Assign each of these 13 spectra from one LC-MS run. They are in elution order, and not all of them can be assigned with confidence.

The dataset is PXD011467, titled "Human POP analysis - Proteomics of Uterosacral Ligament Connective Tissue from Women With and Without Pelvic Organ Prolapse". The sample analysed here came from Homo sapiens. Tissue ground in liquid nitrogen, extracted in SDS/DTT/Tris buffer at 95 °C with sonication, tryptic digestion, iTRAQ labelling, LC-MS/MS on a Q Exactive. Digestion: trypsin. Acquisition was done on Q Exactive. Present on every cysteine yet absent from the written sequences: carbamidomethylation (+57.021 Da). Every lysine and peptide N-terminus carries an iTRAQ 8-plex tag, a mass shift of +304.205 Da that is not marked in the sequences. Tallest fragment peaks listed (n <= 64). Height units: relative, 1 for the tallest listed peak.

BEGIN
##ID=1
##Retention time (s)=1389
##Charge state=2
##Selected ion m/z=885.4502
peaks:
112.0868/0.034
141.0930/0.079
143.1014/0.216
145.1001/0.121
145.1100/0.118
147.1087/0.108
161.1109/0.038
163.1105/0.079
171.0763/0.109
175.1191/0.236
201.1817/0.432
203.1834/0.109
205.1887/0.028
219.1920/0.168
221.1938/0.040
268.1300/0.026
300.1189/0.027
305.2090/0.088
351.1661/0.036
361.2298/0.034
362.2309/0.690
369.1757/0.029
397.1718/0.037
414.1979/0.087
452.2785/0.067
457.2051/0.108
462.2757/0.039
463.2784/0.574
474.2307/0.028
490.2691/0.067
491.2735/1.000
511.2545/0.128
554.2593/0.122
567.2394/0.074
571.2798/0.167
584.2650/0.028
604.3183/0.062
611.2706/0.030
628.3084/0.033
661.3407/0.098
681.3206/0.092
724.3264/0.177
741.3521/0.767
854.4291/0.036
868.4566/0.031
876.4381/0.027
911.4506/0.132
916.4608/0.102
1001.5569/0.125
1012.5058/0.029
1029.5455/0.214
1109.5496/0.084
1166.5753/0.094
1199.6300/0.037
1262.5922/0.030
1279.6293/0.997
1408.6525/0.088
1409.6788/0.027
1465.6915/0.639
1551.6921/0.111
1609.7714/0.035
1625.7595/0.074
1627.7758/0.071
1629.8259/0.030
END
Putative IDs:
1) GEP(+15.99)GPTGLP(+15.99)GPP(+15.99)GER: favoured
Fragment assignments:
b2	491.2735
y13	1279.6293
y7	741.3521
b1	362.2309
a2	463.2784
y1	175.1191
b8	1029.5455
y7-NH3	724.3264
y5	571.2798
y9	911.4506
a8	1001.5569
y5-NH3	554.2593
P(+15.99)G internal	171.0763
y4-NH3	457.2051
b7	916.4608
b4	661.3407
y12	1166.5753
cleaved tag	305.2090
y14	1408.6525
y11	1109.5496
P(+15.99)GPP(+15.99)GE internal	567.2394
b3	604.3183
b10	1199.6300
EP(+15.99)GP internal	397.1718
y8	854.4291
Imm-R-NH3	112.0868
y6	628.3084
y13-NH3	1262.5922
y6-NH3	611.2706
P(+15.99)GPT internal	369.1757
y10	1012.5058
y4	474.2307
prec-H2O^2	876.4381
EP(+15.99)G internal	300.1189
P(+15.99)GP internal	268.1300

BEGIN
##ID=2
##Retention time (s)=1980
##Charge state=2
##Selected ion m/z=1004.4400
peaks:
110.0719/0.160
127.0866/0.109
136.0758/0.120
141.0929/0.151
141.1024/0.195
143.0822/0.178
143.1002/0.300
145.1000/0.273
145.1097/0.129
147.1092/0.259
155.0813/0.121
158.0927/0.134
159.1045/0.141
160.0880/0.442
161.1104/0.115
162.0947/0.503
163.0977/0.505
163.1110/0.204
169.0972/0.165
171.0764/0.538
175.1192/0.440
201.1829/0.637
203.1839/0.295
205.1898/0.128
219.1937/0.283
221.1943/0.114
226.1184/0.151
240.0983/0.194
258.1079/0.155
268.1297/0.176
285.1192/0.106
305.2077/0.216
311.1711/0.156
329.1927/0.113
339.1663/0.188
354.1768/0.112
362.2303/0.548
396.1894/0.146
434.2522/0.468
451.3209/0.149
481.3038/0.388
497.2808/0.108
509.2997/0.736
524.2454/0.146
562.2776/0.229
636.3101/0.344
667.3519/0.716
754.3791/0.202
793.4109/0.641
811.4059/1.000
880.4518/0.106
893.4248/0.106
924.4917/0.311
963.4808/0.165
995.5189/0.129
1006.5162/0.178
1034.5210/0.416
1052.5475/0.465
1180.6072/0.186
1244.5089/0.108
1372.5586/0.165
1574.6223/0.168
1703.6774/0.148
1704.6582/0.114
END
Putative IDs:
1) ESDQ(+0.98)GAYTCEAMNAR: uncertain
Fragment assignments:
b1	434.2522
y1	175.1192
b3	636.3101
y5	562.2776
y14	1574.6223
y12	1372.5586
y1-NH3	158.0927
Imm-Y	136.0758
b6	893.4248

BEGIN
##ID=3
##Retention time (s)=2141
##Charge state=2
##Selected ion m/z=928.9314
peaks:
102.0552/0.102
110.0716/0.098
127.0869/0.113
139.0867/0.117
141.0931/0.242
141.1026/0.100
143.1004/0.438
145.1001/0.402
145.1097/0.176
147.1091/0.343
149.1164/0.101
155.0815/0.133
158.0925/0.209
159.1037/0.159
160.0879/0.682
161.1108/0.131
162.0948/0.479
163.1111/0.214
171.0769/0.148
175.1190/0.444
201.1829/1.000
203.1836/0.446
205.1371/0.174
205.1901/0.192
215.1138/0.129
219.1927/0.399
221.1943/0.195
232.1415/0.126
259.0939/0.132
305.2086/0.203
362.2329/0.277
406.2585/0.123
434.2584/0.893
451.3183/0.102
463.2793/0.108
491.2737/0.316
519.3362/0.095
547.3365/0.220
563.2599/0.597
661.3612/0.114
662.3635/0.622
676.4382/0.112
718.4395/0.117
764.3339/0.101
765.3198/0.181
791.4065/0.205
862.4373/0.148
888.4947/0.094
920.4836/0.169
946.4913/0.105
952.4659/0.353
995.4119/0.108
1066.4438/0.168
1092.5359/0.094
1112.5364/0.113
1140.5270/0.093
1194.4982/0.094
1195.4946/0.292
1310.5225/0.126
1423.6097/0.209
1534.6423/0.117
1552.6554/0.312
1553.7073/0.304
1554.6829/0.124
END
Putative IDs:
1) ELDEATESN(+0.98)EAMGR: secure
Mods: deamidation on N9
Calculated mass: 1855.8412 Da
Matched intensity: 34%
Bond coverage: 10 of 13
Protein match: Myosin-11 (MYH11, P35749)
Fragment assignments:
b1	434.2584
b3	662.3635
y5	563.2599
y1	175.1190
y11	1195.4946
b2	547.3365
y1-NH3	158.0925
b10	1423.6097
b4	791.4065
y7	765.3198
y10	1066.4438
b5	862.4373
y2-NH3	215.1138
y12	1310.5225
y2	232.1415
a1	406.2585
y9	995.4119
Imm-E	102.0552
a2	519.3362
b7	1092.5359

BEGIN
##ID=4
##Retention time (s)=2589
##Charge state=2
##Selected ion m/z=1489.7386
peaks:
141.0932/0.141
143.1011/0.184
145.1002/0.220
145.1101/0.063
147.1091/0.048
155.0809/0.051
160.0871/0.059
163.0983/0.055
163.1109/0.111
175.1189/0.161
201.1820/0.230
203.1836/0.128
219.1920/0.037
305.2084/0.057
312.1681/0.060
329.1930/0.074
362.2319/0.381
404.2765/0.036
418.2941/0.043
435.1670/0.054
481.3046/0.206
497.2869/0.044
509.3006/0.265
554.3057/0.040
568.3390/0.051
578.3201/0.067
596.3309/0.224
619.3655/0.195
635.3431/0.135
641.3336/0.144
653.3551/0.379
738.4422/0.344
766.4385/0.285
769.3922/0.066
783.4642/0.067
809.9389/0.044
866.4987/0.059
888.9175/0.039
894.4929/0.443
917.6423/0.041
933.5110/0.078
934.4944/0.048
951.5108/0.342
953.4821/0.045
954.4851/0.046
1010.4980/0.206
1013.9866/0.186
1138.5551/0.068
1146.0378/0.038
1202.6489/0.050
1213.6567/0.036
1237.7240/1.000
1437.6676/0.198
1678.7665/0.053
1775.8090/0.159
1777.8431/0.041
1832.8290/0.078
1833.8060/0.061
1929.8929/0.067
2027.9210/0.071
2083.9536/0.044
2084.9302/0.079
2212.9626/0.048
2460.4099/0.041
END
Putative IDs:
1) GFTGLQ(+0.98)GLPGPPGPSGDQGASGPAGPSGPR: uncertain
2) GFTGLQGLPGPPGPSGDQGASGPAGPSGPR as its M+1 isotope: uncertain
Fragment assignments for the leading candidate:
b1	362.2319
b2	509.3006
a2	481.3046
y12	1010.4980
y1	175.1189
y7	641.3336
y3	329.1930
y13	1138.5551
y3-NH3	312.1681
y11+i	954.4851
y11	953.4821

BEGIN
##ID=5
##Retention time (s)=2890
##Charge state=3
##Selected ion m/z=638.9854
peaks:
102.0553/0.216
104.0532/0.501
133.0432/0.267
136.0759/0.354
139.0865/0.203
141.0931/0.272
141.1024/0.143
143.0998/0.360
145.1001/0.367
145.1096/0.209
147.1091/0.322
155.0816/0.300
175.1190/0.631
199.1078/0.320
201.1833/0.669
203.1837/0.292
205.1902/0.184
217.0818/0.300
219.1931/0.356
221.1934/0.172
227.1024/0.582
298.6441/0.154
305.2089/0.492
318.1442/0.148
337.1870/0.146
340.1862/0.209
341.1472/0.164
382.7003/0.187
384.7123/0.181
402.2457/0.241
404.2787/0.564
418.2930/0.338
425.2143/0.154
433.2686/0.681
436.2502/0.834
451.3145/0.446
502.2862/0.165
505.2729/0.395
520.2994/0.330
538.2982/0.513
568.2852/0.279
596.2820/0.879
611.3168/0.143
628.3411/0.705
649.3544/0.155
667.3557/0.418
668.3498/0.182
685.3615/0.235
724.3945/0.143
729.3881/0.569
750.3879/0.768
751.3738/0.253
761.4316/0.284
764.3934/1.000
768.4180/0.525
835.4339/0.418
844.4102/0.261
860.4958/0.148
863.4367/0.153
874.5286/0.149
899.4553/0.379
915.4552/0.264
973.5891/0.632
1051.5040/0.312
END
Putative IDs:
1) MCPGLSEAPELYSR as its M+1 isotope: secure
Mods: only the fixed ones
Calculated mass: 1912.9330 Da
Matched intensity: 31%
Bond coverage: 8 of 13
Protein match: Mas-related G-protein coupled receptor member F (MRGPRF, Q96AM1)
Fragment assignments:
y6	764.3934
b2	596.2820
b1	436.2502
y1	175.1190
y4	538.2982
Imm-M	104.0532
y7	835.4339
Imm-Y	136.0759
y9	1051.5040
a2	568.2852
Imm-C(cam)	133.0432
Imm-E	102.0553
PEL internal	340.1862
y6^2	382.7003
y3	425.2143
b5	863.4367

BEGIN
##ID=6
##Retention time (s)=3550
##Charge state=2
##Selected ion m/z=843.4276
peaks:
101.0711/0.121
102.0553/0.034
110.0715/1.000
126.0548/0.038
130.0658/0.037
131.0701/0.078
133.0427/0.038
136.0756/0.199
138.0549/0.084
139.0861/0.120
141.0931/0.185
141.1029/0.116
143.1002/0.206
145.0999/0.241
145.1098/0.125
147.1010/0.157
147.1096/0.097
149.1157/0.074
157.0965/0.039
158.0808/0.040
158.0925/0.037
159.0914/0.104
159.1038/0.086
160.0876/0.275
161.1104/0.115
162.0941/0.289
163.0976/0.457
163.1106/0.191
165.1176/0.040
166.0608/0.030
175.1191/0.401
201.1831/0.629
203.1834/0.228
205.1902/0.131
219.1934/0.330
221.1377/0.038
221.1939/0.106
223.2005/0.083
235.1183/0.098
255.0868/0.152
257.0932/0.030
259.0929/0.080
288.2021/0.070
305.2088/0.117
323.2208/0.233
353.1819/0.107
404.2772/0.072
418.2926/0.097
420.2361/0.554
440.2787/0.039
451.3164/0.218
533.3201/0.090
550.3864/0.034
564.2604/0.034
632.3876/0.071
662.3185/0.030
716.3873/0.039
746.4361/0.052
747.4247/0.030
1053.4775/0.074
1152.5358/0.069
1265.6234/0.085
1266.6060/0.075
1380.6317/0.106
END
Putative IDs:
1) DIVNMLMHHDR as its M+1 isotope: secure
Mods: only the fixed ones
Calculated mass: 1683.8492 Da
Matched intensity: 28%
Bond coverage: 6 of 10
Fragment assignments:
Imm-H	110.0715
b1	420.2361
y1	175.1191
cleaved tag	305.2088
b2	533.3201
y10	1265.6234
y8	1053.4775
b3	632.3876
y9	1152.5358
b4	746.4361
y1-NH3	158.0925
y4	564.2604

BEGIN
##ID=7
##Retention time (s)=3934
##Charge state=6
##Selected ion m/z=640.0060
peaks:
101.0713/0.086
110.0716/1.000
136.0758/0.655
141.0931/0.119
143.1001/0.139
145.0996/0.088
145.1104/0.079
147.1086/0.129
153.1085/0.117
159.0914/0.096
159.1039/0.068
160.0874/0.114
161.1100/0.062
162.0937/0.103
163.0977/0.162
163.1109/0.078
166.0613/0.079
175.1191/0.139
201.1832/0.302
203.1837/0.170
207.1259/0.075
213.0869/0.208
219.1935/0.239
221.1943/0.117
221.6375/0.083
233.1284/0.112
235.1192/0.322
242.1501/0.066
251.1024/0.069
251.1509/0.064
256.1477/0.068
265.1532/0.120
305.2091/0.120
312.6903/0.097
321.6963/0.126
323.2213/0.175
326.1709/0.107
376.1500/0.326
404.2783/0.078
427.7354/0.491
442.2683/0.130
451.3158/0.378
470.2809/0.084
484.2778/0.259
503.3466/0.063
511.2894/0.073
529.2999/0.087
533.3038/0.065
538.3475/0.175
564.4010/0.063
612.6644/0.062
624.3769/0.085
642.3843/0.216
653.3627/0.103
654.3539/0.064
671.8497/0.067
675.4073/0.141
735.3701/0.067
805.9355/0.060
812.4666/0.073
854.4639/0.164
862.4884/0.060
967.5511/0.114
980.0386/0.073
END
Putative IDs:
1) HSLPDLPYDYGALEPHINAQIMQLHHSK as its M+2 isotope: probable
Mods: only the fixed ones
Calculated mass: 3831.9980 Da
Matched intensity: 64%
Bond coverage: 13 of 27
Protein match: Superoxide dismutase [Mn], mitochondrial (SOD2, P04179)
Fragment assignments:
Imm-H	110.0716
Imm-Y	136.0758
b5^2	427.7354
y1	451.3158
PYD internal	376.1500
PH internal	235.1192
b6^2	484.2778
b3	642.3843
PD internal	213.0869
y2	538.3475
b5	854.4639
y3	675.4073
b1	442.2683
b3^2	321.6963
cleaved tag	305.2091
b2^2	265.1532
b6	967.5511
LPD internal	326.1709
y14^3	653.3627
b3-H2O^2	312.6903
b2	529.2999
Imm-Q	101.0713
b3-H2O	624.3769
b1^2	221.6375
y4	812.4666
b2-H2O	511.2894
b2-H2O^2	256.1477
b9^2	671.8497
QI internal	242.1501
HI internal	251.1509
y12^2	862.4884
y11^2	805.9355

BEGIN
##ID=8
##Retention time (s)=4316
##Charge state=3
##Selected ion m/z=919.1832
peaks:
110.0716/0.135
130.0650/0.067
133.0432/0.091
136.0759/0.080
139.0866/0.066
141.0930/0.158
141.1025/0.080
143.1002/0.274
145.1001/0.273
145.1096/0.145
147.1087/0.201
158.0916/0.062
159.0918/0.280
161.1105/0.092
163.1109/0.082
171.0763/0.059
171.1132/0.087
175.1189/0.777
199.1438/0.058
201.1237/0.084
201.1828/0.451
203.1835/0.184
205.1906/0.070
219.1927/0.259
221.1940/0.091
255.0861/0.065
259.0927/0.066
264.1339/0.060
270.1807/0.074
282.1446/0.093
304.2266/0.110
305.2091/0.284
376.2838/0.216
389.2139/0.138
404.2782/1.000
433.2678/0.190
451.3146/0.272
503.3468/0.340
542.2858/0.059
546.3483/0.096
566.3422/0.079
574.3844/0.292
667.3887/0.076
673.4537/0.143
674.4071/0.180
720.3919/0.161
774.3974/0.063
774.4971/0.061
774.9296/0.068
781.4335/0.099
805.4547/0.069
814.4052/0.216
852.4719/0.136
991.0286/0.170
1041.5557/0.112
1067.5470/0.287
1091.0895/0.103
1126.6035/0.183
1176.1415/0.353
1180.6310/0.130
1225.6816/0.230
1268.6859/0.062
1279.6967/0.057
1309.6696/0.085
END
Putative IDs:
1) VVAVTPTTLELGWLRPQAEVDR as its M+1 isotope: probable
Mods: only the fixed ones
Calculated mass: 2753.5383 Da
Matched intensity: 47%
Bond coverage: 9 of 21
Protein match: Tenascin-X (TNXB, P22105)
Fragment assignments:
b1	404.2782
y1	175.1189
y21^2	1176.1415
b2	503.3468
b3	574.3844
Imm-W	159.0918
y7	814.4052
a1	376.2838
y20^2	1126.6035
y17^2	991.0286
y12^2	720.3919
b4	673.4537
y3	389.2139
y18^2	1041.5557
y19^2	1091.0895
VA internal	171.1132
y11-NH3	1309.6696
VT internal	201.1237
VAV internal	270.1807
y1-NH3	158.0916
b5	774.4971
PTTLE internal	542.2858

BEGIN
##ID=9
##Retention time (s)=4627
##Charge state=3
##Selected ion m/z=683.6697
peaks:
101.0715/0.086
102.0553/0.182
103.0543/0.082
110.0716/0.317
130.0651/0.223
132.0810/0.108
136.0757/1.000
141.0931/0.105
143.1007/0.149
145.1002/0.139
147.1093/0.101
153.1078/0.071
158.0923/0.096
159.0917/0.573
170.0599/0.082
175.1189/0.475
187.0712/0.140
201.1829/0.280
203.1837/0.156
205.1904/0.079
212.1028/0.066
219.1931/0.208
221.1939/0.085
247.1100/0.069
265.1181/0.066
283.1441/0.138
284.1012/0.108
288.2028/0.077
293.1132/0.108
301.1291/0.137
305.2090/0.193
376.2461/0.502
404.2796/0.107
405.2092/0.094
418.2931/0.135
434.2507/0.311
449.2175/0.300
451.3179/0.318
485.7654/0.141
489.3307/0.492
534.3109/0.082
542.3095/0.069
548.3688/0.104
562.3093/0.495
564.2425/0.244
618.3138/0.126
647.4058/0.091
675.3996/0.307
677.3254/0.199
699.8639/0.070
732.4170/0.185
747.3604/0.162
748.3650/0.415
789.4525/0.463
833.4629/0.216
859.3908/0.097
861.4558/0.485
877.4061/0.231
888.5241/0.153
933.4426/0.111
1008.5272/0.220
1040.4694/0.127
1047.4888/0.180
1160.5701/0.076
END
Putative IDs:
1) EQLGEFYEALDCLR as its M+2 isotope: probable
Mods: only the fixed ones
Calculated mass: 2046.0035 Da
Matched intensity: 37%
Bond coverage: 8 of 13
Protein match: Alpha-1-acid glycoprotein 1 (ORM1, P02763)
Fragment assignments:
Imm-Y	136.0757
b2	562.3093
b5	861.4558
y1	175.1189
b1	434.2507
b3	675.3996
b6	1008.5272
a5	833.4629
prec-NH3^3	677.3254
cleaved tag	305.2090
b4	732.4170
Imm-E	102.0553
y7-NH3	859.3908
y1-NH3	158.0923
a3	647.4058
Imm-Q	101.0715
a2	534.3109
y2	288.2028

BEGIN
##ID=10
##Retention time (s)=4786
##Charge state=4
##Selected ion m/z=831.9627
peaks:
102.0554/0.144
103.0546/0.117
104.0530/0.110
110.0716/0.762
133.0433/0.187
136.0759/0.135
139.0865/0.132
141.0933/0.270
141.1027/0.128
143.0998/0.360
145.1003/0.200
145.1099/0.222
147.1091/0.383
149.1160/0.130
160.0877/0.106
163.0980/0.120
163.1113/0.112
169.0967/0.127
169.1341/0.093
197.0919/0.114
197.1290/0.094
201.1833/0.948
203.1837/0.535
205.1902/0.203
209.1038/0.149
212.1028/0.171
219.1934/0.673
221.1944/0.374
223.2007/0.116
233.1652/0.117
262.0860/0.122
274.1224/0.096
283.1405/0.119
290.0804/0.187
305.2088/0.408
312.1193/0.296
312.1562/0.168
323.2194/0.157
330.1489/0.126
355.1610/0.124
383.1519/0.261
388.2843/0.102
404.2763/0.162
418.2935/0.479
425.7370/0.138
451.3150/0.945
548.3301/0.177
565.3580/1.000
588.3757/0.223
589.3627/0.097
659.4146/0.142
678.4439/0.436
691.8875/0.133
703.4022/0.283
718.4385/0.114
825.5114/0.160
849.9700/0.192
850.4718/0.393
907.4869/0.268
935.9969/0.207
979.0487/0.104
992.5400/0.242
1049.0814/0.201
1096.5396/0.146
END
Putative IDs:
1) IGNNFMDGLKDGIILCEFINK as its M+1 isotope: secure
Mods: only the fixed ones
Calculated mass: 3322.8186 Da
Matched intensity: 37%
Bond coverage: 14 of 20
Protein match: Calponin-1 (CNN1, P51911)
Fragment assignments:
y2	565.3580
y1	451.3150
b1	418.2935
y3	678.4439
b5	850.4718
b4	703.4022
b11^2	907.4869
b13^2	992.5400
b12^2	935.9969
b14^2	1049.0814
b10^2	849.9700
Imm-C(cam)	133.0433
y2-NH3	548.3301
y4	825.5114
b7	1096.5396
Imm-E	102.0554
DGLK internal	718.4385
Imm-M	104.0530
b3	589.3627

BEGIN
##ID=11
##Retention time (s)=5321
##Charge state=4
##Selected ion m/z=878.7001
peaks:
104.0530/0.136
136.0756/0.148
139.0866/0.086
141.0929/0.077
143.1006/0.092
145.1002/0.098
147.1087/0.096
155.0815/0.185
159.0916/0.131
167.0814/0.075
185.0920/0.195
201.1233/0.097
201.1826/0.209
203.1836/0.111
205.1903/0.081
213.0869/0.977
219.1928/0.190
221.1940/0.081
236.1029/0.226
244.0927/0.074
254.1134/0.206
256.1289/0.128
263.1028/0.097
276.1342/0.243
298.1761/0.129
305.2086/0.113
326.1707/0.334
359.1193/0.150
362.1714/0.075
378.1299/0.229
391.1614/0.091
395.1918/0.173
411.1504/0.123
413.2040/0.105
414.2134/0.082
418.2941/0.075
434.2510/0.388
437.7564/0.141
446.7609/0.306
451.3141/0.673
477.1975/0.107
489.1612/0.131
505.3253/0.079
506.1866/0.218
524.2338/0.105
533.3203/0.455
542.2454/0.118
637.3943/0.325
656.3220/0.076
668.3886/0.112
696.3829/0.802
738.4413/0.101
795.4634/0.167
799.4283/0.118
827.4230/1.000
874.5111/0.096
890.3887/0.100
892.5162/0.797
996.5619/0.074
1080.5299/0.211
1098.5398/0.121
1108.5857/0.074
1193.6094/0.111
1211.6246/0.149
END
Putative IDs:
1) EVYMPSSIFQDDFVIPDISEPGTWK as its M+3 isotope: probable
Mods: only the fixed ones
Calculated mass: 3507.7733 Da
Matched intensity: 80%
Bond coverage: 12 of 24
Fragment assignments:
b4	827.4230
PD internal	213.0869
b3	696.3829
y5	892.5162
y1	451.3141
b2	533.3203
b1	434.2510
IPD internal	326.1707
y2	637.3943
y5^2	446.7609
FQ internal	276.1342
DDF internal	378.1299
FQDD internal	506.1866
b7-H2O	1080.5299
PS internal	185.0920
PG internal	155.0815
y4	795.4634
QDD internal	359.1193
b8	1211.6246
Imm-Y	136.0756
y5-H2O^2	437.7564
Imm-M	104.0530
Imm-W	159.0916
PGT internal	256.1289
b7	1098.5398
PDISE internal	542.2454
a4	799.4283
cleaved tag	305.2086
a3	668.3886
b8-H2O	1193.6094
DDFV internal	477.1975
PDIS internal	413.2040
y3	738.4413
DF internal	263.1028
SI internal	201.1233
y5-H2O	874.5111
FQD internal	391.1614
a2	505.3253
DFV internal	362.1714
PS-H2O internal	167.0814
y7	1108.5857
QD internal	244.0927

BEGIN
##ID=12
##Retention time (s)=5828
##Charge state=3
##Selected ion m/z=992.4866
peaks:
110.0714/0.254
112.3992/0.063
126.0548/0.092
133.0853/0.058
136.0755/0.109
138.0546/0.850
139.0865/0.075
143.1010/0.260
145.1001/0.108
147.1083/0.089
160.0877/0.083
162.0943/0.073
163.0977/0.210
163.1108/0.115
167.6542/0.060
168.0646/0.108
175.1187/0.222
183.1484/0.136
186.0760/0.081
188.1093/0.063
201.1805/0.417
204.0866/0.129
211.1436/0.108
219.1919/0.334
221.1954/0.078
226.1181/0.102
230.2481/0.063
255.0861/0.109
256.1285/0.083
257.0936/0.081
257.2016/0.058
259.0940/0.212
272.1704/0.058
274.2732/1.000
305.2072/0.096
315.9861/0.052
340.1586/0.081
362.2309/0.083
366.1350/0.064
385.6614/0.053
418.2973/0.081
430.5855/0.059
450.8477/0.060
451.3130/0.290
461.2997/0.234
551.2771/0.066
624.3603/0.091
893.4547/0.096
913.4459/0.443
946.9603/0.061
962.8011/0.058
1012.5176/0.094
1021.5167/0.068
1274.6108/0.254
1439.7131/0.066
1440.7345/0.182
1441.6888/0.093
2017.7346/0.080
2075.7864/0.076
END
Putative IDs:
1) GVYSSDVFDIFPGTYQTLEMFPR as its M+2 isotope: probable
2) GVYSSDVFDIFPGTYQ(+0.98)TLEMFPR as its M+1 isotope: outside chance
Mods: only the fixed ones
Calculated mass: 2972.4573 Da
Matched intensity: 22%
Bond coverage: 12 of 22
Protein match: Ceruloplasmin (CP, P00450)
Fragment assignments for the leading candidate:
b6	913.4459
b9	1274.6108
b2	461.2997
y1	175.1187
Imm-Y	136.0755
y7	893.4547
b7	1012.5176
b3	624.3603
PGT internal	256.1285
b1	362.2309
y5^2	340.1586
y8	1021.5167
y12	1439.7131
y2	272.1704

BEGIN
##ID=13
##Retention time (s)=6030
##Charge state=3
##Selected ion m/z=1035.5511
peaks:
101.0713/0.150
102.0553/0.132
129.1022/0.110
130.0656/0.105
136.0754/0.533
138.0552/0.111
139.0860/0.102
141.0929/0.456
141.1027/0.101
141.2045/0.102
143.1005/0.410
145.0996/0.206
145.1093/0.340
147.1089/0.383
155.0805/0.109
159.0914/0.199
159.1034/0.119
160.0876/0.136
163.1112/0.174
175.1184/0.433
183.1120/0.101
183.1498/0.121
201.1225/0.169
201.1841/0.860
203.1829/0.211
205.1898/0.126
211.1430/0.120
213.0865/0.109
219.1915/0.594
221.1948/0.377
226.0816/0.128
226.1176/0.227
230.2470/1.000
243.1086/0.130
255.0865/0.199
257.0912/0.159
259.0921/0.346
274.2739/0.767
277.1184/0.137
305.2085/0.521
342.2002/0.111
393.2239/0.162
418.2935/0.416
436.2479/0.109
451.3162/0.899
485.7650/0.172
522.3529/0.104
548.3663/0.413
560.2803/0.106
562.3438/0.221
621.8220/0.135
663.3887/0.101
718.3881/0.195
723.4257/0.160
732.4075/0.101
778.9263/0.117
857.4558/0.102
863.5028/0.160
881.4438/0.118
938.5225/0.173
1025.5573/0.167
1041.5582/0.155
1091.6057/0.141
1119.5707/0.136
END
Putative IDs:
1) SAVTSLLDGLNQAFEEVSSQSGGAK as its M+1 isotope: probable
Mods: only the fixed ones
Calculated mass: 3102.6294 Da
Matched intensity: 20%
Bond coverage: 9 of 24
Protein match: Nesprin-1 (SYNE1, Q8NF91)
Fragment assignments:
y1	451.3162
cleaved tag	305.2085
b3	562.3438
y7	938.5225
y8	1025.5573
b6	863.5028
y5	723.4257
Imm-Q	101.0713
b8	1091.6057
Imm-E	102.0553
y2	522.3529
b4	663.3887
b5-H2O	732.4075